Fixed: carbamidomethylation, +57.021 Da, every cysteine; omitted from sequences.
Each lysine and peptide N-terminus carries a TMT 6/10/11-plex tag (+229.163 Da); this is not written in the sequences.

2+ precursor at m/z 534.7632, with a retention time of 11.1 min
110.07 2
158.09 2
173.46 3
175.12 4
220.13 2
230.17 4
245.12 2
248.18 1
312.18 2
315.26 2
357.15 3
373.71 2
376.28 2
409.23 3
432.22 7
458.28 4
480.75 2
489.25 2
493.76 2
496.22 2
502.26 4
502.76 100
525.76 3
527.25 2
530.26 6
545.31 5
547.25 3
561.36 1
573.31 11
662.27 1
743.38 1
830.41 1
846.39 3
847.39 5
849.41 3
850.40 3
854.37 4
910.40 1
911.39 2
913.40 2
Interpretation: IDDM[+15.9949]SSR
Confidence: confident
Modified residues: oxidation on M4
Precursor mass error: -0.2 ppm
Intensity explained: 71%
Backbone bonds with an ion: 3 of 6
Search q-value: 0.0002
Source protein: Heat shock factor-binding protein 1 (HSBP1, O75506)
Position in protein: 38-44
Species: Homo sapiens
Precursor neutral mass: 1067.512 Da
Stretches of unproven order: I1-D2, M4-S6
Annotated peaks: y1 = 175.12 | y4 = 496.22 | b2 = 458.28 | b3 = 573.31 | y1-NH3 = 158.09 | y2-NH3 = 245.12 | y4-CH4SO = 432.22 | y5-CH4SO = 547.25 | y6-CH4SO = 662.27 | b5-CH4SO = 743.38 | b6-CH4SO = 830.41 | a1 = 315.26 | a3 = 545.31 | precursor-CH4SO++ = 502.76 | precursor-H2O++ = 525.76 | cleaved tag = 230.17

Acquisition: Sample: Homo sapiens. The digestion used trypsin. Fragment spectra were generated by HCD and measured on Orbitrap Fusion.